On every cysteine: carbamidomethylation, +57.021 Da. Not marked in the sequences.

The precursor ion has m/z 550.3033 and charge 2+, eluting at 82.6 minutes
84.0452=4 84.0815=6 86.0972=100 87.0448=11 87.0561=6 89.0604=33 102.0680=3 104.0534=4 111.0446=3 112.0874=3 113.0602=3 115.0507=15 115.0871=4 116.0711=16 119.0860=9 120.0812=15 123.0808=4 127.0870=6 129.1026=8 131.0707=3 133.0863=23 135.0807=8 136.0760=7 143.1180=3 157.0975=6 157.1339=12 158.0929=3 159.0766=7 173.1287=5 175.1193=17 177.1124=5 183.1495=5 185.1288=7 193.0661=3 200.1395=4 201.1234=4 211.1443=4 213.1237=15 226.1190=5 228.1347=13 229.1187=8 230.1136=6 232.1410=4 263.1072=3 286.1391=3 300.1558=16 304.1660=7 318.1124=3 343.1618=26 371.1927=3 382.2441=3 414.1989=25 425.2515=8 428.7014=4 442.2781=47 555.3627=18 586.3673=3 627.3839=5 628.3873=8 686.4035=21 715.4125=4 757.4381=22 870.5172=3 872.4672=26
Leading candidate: [Carbamyl]-AIDAMIPIGR (fairly confident)
Chemical formula: C47H82N14O14S
Mass error: +5.9 ppm
Share of listed intensity explained: 59%
Bonds covered: 8 of 9
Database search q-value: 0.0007
Species: Candidatus Nitrospira
Measured neutral mass: 1098.592 Da
Residues whose order the peaks leave open: P7-I8
Matched peaks: 175.1193 y1, 232.1410 y2, 442.2781 y4, 555.3627 y5, 686.4035 y6, 757.4381 y7, 872.4672 y8, 115.0507 b1, 228.1347 b2, 343.1618 b3, 414.1989 b4, 158.0929 y1-NH3, 425.2515 y4-NH3, 87.0561 a1, 200.1395 a2, 183.1495 internal IP-CO, 201.1234 internal ID-CO, 211.1443 internal IP, 229.1187 internal ID, 300.1558 internal IDA, 318.1124 internal DAM, 86.0972 imm(L/I), 104.0534 imm(M), 112.0874 imm(R-NH3)

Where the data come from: Sample organism: Candidatus Nitrospira inopinata. The proteins were cleaved with trypsin. Instrument: Q Exactive HF, HCD.